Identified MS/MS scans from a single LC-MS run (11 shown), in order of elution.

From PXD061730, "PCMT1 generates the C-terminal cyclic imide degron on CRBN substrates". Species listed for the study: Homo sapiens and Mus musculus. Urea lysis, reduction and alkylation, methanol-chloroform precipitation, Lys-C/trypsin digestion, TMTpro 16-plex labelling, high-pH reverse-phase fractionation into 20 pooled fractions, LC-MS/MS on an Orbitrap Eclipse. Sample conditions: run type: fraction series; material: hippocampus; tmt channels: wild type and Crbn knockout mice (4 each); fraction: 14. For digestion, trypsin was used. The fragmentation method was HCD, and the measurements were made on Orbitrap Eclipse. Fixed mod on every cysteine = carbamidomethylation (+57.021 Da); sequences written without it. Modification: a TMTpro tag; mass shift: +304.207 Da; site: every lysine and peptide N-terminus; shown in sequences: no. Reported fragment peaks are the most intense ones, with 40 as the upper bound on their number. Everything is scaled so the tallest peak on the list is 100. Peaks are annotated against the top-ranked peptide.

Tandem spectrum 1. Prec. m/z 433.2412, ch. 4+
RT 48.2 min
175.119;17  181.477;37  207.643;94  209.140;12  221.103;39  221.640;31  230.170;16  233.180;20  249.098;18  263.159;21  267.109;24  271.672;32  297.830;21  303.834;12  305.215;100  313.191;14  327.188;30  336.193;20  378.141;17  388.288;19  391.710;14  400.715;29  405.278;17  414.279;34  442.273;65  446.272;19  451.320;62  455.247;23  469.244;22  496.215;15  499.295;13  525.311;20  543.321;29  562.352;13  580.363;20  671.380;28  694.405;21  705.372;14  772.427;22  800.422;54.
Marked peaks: 305.215 -> whole tag | 442.273 -> b1 | 451.320 -> y1 | 800.422 -> b4 | 414.279 -> a1 | 221.640 -> b1^2+ | 327.188 -> b3-H2O^2+ | 400.715 -> b4^2+ | 543.321 -> b2 | 671.380 -> b3 | 267.109 -> int. EH | 469.244 -> b5^2+ | 772.427 -> a4 | 263.159 -> b2-H2O^2+ | 694.405 -> y3 | 336.193 -> b3^2+ | 580.363 -> y2 | 525.311 -> b2-H2O | 249.098 -> int. EH-H2O | 496.215 -> int. TQEH | 391.710 -> b4-H2O^2+ | 562.352 -> y2-H2O
Proposed sequence: HTQEHVNEK
Probability correct: 0.99
Chemical formula: C62[13C]14H122N18[15N]4O23 | Order taken from the database: none

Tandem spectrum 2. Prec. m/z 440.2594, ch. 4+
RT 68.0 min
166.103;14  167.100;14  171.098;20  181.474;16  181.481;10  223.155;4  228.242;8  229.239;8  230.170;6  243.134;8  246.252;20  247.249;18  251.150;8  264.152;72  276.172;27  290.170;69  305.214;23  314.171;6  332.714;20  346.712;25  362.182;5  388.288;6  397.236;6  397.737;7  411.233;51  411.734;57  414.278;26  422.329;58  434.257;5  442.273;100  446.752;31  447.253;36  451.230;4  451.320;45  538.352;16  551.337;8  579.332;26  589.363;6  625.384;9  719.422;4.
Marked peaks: 442.273 -> b1 | 290.170 -> b2^2+ | 411.233 -> b4^2+ | 451.320 -> y1 | 446.752 -> b5^2+ | 579.332 -> b2 | 414.278 -> a1 | 346.712 -> b3^2+ | 305.214 -> whole tag | 538.352 -> y2 | 625.384 -> y3 | 243.134 -> int. LE | 551.337 -> a2 | 251.150 -> int. HL | 314.171 -> int. LEA | 223.155 -> int. HL-CO | 451.230 -> int. HLEA
Proposed sequence: HHLEALQSSK
Probability correct: 0.99
Chemical formula: C65[13C]14H130N18[15N]4O22 | Order taken from the database: L6-Q7

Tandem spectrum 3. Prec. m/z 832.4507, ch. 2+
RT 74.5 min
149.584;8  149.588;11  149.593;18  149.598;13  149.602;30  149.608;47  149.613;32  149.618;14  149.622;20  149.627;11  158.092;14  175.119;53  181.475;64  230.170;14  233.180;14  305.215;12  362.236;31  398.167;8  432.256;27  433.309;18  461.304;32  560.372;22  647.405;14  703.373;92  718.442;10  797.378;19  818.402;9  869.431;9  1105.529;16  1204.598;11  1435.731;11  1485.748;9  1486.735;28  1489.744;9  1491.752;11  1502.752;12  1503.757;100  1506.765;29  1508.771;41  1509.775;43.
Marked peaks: 703.373 -> y6 | 175.119 -> y1 | 461.304 -> b2 | 362.236 -> b1 | 560.372 -> b3 | 433.309 -> a2 | 647.405 -> b4 | 158.092 -> y1-NH3 | 305.215 -> whole tag | 718.442 -> b5 | 818.402 -> y7
Proposed sequence: GVVSAQDASLQER
Probability correct: 0.99
Chemical formula: C63[13C]7H119N19[15N]2O25 | Order taken from the database: A8-E12

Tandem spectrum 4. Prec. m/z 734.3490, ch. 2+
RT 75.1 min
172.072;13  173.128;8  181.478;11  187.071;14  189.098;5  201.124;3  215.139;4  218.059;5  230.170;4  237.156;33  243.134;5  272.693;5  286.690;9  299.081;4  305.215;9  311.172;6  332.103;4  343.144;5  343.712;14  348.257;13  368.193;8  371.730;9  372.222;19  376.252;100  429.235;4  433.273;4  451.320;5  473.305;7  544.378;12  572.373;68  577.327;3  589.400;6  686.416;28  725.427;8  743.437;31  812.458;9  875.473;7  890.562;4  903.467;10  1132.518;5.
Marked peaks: 376.252 -> b1 | 572.373 -> b3 | 743.437 -> b5 | 686.416 -> b4 | 187.071 -> y2-H2O | 172.072 -> int. NG | 348.257 -> a1 | 544.378 -> a3 | 903.467 -> b6 | 305.215 -> whole tag | 725.427 -> b5-H2O | 368.193 -> int. PVNG | 173.128 -> int. SL-CO | 875.473 -> a6 | 473.305 -> b2 | 311.172 -> int. PVN | 1132.518 -> b8-H2O | 218.059 -> int. GC | 243.134 -> int. LE | 332.103 -> int. NGC | 215.139 -> int. LE-CO | 201.124 -> int. SL
Proposed sequence: APVNGCCSLEG
Probability correct: 0.99
Chemical formula: C53[13C]7H99N15[15N]2O21S2 | Order taken from the database: C7-G11

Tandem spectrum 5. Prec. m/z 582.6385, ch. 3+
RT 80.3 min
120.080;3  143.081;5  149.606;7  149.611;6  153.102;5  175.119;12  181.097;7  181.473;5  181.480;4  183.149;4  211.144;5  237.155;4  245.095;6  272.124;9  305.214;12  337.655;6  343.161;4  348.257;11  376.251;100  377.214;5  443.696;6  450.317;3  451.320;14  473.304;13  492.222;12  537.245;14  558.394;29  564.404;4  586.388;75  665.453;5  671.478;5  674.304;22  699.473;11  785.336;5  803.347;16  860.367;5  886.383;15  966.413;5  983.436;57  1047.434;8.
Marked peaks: 376.251 -> b1 | 586.388 -> b3 | 983.436 -> y8-CH4SO | 558.394 -> a3 | 674.304 -> y5 | 803.347 -> y6 | 886.383 -> y7-CH4SO | 537.245 -> y4 | 473.304 -> b2 | 305.214 -> whole tag | 175.119 -> y1 | 699.473 -> b4 | 348.257 -> a1 | 1047.434 -> y8 | 245.095 -> int. PM[+15.9949] | 337.655 -> y5^2+ | 671.478 -> a4 | 377.214 -> y3 | 785.336 -> y6-H2O | 211.144 -> int. PL | 183.149 -> int. PL-CO
Proposed sequence: APLIPM[+15.9949]EHCTTR
Probability correct: 0.99
Chemical formula: C68[13C]7H125N19[15N]2O22S2 | Order taken from the database: P5-M6

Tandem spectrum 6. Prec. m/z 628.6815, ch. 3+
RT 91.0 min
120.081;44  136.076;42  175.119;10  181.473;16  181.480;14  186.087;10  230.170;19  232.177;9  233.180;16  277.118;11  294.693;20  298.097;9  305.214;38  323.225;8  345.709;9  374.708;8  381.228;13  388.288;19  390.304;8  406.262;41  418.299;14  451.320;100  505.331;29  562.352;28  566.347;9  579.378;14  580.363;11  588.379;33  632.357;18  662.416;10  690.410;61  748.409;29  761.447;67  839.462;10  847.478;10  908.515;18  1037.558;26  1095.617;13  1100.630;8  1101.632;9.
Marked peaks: 451.320 -> y1 | 761.447 -> b5 | 690.410 -> b4 | 120.081 -> Imm-F | 406.262 -> b1 | 305.214 -> whole tag | 588.379 -> y2 | 505.331 -> b2 | 748.409 -> y3 | 562.352 -> b3 | 1037.558 -> b7 | 294.693 -> y2^2+ | 908.515 -> b6 | 277.118 -> int. FE | 662.416 -> a4 | 847.478 -> y4 | 186.087 -> int. GQ | 298.097 -> int. CH | 374.708 -> y3^2+
Proposed sequence: TVGQAFEVCHK
Probability correct: 0.99
Chemical formula: C71[13C]14H136N18[15N]4O23S | Order taken from the database: none

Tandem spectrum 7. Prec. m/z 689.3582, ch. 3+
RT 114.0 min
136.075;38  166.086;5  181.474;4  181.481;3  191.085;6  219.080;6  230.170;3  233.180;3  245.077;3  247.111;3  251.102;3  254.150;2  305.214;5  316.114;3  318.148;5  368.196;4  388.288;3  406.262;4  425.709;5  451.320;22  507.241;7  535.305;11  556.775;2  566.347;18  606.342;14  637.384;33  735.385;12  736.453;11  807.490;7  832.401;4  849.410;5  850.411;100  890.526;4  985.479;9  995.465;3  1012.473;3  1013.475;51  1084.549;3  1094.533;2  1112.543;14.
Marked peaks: 850.411 -> b5 | 1013.475 -> b6 | 136.075 -> Imm-Y | 637.384 -> y3 | 451.320 -> y1 | 566.347 -> y2 | 606.342 -> b3 | 1112.543 -> b7 | 735.385 -> b4 | 535.305 -> b2 | 736.453 -> y4 | 985.479 -> a6 | 807.490 -> y5 | 191.085 -> int. M[+15.9949]A-CO | 219.080 -> int. M[+15.9949]A | 318.148 -> int. VM[+15.9949]A | 305.214 -> whole tag | 406.262 -> b1 | 832.401 -> b5-H2O | 890.526 -> y6-CH4SO | 1084.549 -> a7 | 316.114 -> int. AED | 995.465 -> b6-H2O | 245.077 -> int. ED | 247.111 -> int. VM[+15.9949] | 1094.533 -> b7-H2O
Proposed sequence: TEAEDYVM[+15.9949]AVADK
Probability correct: 0.99
Chemical formula: C77[13C]14H146N16[15N]4O31S | Order taken from the database: none

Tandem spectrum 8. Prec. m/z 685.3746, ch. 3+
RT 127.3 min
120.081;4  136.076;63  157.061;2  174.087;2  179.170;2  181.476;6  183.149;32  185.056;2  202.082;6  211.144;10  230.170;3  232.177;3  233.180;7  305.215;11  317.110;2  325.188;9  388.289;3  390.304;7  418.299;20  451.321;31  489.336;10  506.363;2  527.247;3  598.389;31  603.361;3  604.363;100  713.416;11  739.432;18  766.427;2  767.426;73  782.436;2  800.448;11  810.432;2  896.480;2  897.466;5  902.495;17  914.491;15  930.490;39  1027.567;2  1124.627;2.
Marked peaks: 604.363 -> b3 | 767.426 -> b4 | 136.076 -> Imm-Y | 930.490 -> b5 | 183.149 -> int. PI-CO | 451.321 -> y1 | 598.389 -> y2 | 418.299 -> b1 | 739.432 -> a4 | 902.495 -> a5 | 914.491 -> y5 | 713.416 -> y3 | 800.448 -> y4 | 305.215 -> whole tag | 489.336 -> b2 | 211.144 -> int. PI | 325.188 -> int. PIN | 390.304 -> a1 | 202.082 -> int. NS | 897.466 -> y5-NH3 | 120.081 -> Imm-F | 527.247 -> int. PINSD | 317.110 -> int. NSD | 174.087 -> int. NS-CO | 896.480 -> y5-H2O | 1124.627 -> y7 | 782.436 -> y4-H2O | 1027.567 -> y6
Proposed sequence: LADYYPINSDFK
Probability correct: 0.99
Chemical formula: C84[13C]14H146N16[15N]4O27 | Order taken from the database: none

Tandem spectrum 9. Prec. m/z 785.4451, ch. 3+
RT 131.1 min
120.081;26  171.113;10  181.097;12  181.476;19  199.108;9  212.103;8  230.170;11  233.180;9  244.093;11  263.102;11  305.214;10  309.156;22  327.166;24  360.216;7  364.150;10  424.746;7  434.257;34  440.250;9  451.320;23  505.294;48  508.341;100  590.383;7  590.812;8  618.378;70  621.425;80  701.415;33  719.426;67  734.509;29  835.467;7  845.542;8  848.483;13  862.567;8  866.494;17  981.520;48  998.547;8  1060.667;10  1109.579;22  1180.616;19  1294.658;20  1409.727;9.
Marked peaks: 508.341 -> y2 | 621.425 -> y3 | 618.378 -> b3 | 719.426 -> b4 | 981.520 -> b6 | 505.294 -> b2 | 434.257 -> b1 | 701.415 -> b4-H2O | 734.509 -> y4 | 120.081 -> Imm-F | 327.166 -> int. PTQ | 451.320 -> y1 | 309.156 -> int. PTQ-H2O | 1109.579 -> b7 | 1294.658 -> b9 | 1180.616 -> b8 | 866.494 -> b5 | 848.483 -> b5-H2O | 181.097 -> int. PT-H2O | 263.102 -> int. FD | 244.093 -> int. DQ | 305.214 -> whole tag | 364.150 -> int. TFD | 1060.667 -> y7 | 171.113 -> int. LG | 440.250 -> int. PTQI | 199.108 -> int. PT | 845.542 -> y5-NH3 | 212.103 -> int. NP | 862.567 -> y5 | 590.383 -> a3
Proposed sequence: EALTFDQANPTQILGK
Probability correct: 0.99
Chemical formula: C93[13C]14H174N22[15N]4O32 | Order taken from the database: P10-T11

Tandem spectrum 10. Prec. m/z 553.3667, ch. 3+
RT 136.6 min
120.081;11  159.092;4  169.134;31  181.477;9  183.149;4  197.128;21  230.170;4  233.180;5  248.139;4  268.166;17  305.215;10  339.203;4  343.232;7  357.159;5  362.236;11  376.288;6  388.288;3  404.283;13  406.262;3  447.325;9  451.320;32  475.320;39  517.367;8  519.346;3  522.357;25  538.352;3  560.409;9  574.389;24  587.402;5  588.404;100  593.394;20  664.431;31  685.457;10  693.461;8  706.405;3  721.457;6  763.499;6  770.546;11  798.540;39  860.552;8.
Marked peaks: 588.404 -> b3 | 475.320 -> b2 | 798.540 -> b5 | 451.320 -> y1 | 169.134 -> int. PV-CO | 664.431 -> y4 | 522.357 -> y2 | 197.128 -> int. PV | 593.394 -> y3 | 268.166 -> int. PVA | 362.236 -> b1 | 770.546 -> a5 | 305.215 -> whole tag | 685.457 -> b4 | 447.325 -> a2 | 560.409 -> a3 | 860.552 -> y6 | 763.499 -> y5 | 339.203 -> int. PVAA
Proposed sequence: GLLPIPVAAAK
Probability correct: 0.99
Chemical formula: C66[13C]14H138N14[15N]4O18 | Order taken from the database: none

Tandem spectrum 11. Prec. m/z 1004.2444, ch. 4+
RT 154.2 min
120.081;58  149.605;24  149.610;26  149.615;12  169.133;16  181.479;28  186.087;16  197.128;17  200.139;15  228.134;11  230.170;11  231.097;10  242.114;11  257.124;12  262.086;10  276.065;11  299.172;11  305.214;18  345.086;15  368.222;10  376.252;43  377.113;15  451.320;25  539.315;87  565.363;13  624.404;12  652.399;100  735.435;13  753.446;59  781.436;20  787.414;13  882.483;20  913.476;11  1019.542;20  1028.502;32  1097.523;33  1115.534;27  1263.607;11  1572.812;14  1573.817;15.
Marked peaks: 652.399 -> b3 | 539.315 -> b2 | 753.446 -> b4 | 120.081 -> Imm-F | 376.252 -> b1 | 1097.523 -> b7-H2O | 1028.502 -> b6 | 1115.534 -> b7 | 451.320 -> y1 | 1019.542 -> y6 | 781.436 -> y4 | 882.483 -> y5 | 305.214 -> whole tag | 197.128 -> int. PV | 186.087 -> int. AN | 169.133 -> int. PV-CO | 377.113 -> int. TCD | 200.139 -> int. NI-CO | 1573.817 -> y11 iso1 | 1572.812 -> y11 | 735.435 -> b4-H2O | 565.363 -> y2 | 257.124 -> int. AAN | 624.404 -> a3 | 276.065 -> int. CD | 1263.607 -> y8 | 228.134 -> int. NI | 913.476 -> b5 | 299.172 -> int. ANI | 262.086 -> int. TC | 231.097 -> int. TE
Proposed sequence: AYITCDSFSSATESTAANIFPVLEDHTSENK
Probability correct: 0.90
Chemical formula: C162[13C]14H271N39[15N]4O61S | Order taken from the database: F8-F20, P21-L23, E24-D25, S28-E29